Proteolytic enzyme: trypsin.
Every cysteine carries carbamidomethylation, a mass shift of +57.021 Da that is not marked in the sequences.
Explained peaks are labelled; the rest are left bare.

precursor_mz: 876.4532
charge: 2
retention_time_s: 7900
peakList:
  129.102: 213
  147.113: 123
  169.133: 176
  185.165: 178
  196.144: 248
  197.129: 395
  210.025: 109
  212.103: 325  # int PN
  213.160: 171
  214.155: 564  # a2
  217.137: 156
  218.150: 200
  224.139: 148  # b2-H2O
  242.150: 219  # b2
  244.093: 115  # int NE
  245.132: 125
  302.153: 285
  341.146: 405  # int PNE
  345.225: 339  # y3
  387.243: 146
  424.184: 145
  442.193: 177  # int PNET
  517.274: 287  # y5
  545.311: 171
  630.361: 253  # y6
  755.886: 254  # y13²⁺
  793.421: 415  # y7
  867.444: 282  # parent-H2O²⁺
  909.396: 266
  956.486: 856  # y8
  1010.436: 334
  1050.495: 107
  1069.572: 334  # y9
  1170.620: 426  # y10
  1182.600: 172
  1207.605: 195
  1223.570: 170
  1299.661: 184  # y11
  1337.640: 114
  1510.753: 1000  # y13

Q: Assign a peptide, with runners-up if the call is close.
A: QLPNETIYYLGDIGR [99%]

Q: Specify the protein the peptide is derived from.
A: Glutamate racemase (murI, P63637), residues 24 to 38.

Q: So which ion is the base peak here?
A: That's y13 at m/z 1510.753, in other words the last 13 residues (PNETIYYLGDIGR), charge 1+.

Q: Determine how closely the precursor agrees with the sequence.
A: We calculate m/z 876.4518, so the error is +1.6 ppm.

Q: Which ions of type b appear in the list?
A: b2.